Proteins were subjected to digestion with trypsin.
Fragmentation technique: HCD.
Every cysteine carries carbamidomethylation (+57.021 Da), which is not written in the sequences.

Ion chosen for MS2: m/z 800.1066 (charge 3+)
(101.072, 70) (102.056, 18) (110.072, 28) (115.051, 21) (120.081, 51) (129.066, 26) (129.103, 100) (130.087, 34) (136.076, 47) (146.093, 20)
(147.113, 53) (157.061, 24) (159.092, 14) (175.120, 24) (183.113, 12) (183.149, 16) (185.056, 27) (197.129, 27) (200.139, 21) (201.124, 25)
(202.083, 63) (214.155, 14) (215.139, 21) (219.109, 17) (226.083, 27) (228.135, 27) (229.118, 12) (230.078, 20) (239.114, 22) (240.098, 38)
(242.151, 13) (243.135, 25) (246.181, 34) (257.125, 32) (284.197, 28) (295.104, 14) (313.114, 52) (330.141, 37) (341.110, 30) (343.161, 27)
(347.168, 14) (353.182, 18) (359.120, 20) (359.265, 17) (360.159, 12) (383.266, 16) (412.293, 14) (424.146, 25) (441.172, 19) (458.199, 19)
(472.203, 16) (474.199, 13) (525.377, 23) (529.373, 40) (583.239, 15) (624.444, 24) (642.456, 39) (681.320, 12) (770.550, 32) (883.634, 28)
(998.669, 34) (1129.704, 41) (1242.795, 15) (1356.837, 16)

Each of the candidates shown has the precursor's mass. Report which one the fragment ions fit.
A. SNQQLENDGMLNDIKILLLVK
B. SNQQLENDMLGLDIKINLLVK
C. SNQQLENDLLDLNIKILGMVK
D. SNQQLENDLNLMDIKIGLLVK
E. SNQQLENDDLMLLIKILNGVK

The answer is D. b and y ions matched: 6 for A, 6 for B, 6 for C, 14 for D and 5 for E.

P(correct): 99%
Marked peaks: 101.072 imm Q; 102.056 imm E; 129.103 y1-H2O; 130.087 y1-NH3; 147.113 y1; 185.056 b2-NH3; 202.083 b2; 246.181 y2; 284.197 internal IGL; 313.114 b3-NH3; 330.141 b3; 341.110 internal END-H2O; 343.161 internal NDL; 359.120 internal END; 359.265 y3; 360.159 internal LMD; 383.266 internal GLLV; 412.293 internal IKIG; 441.172 b4-NH3; 458.199 b4; 472.203 internal LEND; 474.199 internal NLMD; 529.373 y5; 642.456 y6; 770.550 y7; 883.634 y8; 998.669 y9; 1129.704 y10; 1242.795 y11; 1356.837 y12